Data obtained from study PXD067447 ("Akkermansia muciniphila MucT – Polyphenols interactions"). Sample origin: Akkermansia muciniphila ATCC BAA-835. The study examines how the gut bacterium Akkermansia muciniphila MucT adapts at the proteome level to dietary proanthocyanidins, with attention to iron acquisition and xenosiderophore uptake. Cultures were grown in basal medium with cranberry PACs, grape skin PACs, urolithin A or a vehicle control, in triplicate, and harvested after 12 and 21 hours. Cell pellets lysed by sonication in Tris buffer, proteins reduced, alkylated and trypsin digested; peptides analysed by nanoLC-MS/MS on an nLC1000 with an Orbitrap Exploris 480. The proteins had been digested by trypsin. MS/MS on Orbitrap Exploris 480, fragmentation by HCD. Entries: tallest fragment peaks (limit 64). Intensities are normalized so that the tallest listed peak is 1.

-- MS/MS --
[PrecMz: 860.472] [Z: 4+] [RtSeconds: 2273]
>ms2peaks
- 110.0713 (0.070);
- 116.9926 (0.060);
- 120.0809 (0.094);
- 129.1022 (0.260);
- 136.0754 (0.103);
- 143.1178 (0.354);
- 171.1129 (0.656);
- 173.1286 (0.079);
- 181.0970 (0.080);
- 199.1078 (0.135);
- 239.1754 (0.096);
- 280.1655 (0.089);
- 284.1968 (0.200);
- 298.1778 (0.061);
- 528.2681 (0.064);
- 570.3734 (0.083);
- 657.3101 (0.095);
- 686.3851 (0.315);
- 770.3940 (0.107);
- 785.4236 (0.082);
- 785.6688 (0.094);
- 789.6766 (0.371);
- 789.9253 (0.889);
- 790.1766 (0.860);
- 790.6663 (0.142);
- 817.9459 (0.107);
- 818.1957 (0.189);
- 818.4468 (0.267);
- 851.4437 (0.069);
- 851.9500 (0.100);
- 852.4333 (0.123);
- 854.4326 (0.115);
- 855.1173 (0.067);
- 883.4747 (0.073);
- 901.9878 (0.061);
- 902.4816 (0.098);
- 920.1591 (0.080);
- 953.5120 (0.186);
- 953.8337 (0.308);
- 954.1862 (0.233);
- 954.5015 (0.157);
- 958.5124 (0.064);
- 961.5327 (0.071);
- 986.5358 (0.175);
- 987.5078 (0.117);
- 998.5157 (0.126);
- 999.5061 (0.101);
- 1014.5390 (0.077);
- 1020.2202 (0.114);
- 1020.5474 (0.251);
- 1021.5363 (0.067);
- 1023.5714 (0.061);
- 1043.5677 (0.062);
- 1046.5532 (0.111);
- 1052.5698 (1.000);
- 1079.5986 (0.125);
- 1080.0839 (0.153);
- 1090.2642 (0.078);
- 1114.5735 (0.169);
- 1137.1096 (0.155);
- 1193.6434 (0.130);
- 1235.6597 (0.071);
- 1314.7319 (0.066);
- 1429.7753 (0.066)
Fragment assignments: y7 (686.39), y11 (1114.57), y17++ (852.43), y18++ (901.99), y19++ (958.51), y22++ (1079.60), y23++ (1137.11), y24++ (1193.64), y26++ (1314.73), y28++ (1429.78), y28+++ (953.51), y29+++ (986.54), y30+++ (1020.22), y31+++ (1052.57), y31++++ (789.68), y32+++ (1090.26), y32++++ (817.95), b2 (171.11), b3 (284.20), y1-H2O (129.10), a2 (143.12), int. PTV-H2O (280.17), int. PTV (298.18), int. PTVTE (528.27), int. PTVTEE (657.31), y31++++ iso1 (789.93), y31++++ iso2 (790.18), y32++++ iso1 (818.20), y32++++ iso2 (818.45), y18++ iso1 (902.48), y30+++ iso1 (1020.55)
Possible identities:
* AVIPTVTEEILDGGKIVASTTTKGEEIPAGEKGK (good)
Mods: none | Elemental formula: C150H256N38O53 | Theoretical neutral mass: 3437.8505 Da | Share of listed intensity explained: 69% | Backbone bonds with an ion: 14 of 33 | Neutral mass: 3437.859 Da